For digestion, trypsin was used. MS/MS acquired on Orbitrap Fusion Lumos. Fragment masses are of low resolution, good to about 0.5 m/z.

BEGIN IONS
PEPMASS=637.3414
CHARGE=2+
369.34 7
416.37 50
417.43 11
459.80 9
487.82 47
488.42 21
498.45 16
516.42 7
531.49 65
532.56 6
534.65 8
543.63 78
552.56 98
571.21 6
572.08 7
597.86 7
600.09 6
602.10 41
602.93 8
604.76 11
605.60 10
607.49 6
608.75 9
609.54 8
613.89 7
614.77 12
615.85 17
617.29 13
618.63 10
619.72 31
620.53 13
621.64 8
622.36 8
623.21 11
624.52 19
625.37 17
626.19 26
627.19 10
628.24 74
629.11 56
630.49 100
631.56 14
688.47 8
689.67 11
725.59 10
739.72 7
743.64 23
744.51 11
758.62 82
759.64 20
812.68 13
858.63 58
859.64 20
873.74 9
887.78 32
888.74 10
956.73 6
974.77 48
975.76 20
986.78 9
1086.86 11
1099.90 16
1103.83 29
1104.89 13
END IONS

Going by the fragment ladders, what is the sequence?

A precursor at m/z 637.3414 with charge 2+ means a neutral mass of 1272.668 Da.

Series: y; read from: C-terminus; start: water plus a proton (19.018):
y? 416.37: +397.35 = unidentified residues
y? 531.49: +115.12 = D
y? 630.49: +99.00 = V
y? 758.62: +128.13 = K/Q
y? 887.78: +129.16 = E
y? 974.77: +86.99 = S
y? 1103.83: +129.06 = E
From the last y ion to the whole peptide (MH+): 169.85 = a gap that could be A + V, or G + L/I

b ions in order from the N-terminus, measured from a proton (1.007):
b? 516.42: +515.41 = unidentified residues
b? 743.64: +227.22 = a gap that could be A + R, or K/Q + V, or L/I + N
b? 858.63: +114.99 = D
b? 986.78: +128.15 = K/Q
b? 1099.90: +113.12 = L/I
From the end of the b ladder to the whole peptide (MH+, less water): 155.76 = R

Sequence with mass gaps: <169.85>ESE(K/Q)VD(K/Q)LR. I and L are not distinguished.

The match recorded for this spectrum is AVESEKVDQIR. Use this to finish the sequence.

Gap 169.85 -> AV (170.106)
Whole peptide: calculated 1272.667 Da, measured 1272.668.

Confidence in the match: confident, 99%
Explained peaks: 369.34 [b4-H2O]; 416.37 [y3]; 417.43 [y3 13C]; 487.82 [y8 2+]; 498.45 [b5-H2O]; 516.42 [b5]; 531.49 [y4]; 532.56 [y4 13C]; 552.56 [y9 2+]; 602.10 [y10 2+]; 628.24 [prec-H2O 2+]; 630.49 [y5]; 631.56 [y5 13C]; 725.59 [b7-H2O]; 743.64 [b7]; 744.51 [b7 13C]; 758.62 [y6]; 759.64 [y6 13C]; 858.63 [b8]; 859.64 [b8 13C]; 887.78 [y7]; 888.74 [y7 13C]; 956.73 [y8-H2O]; 974.77 [y8]; 975.76 [y8 13C]; 986.78 [b9]; 1099.90 [b10]; 1103.83 [y9]; 1104.89 [y9 13C]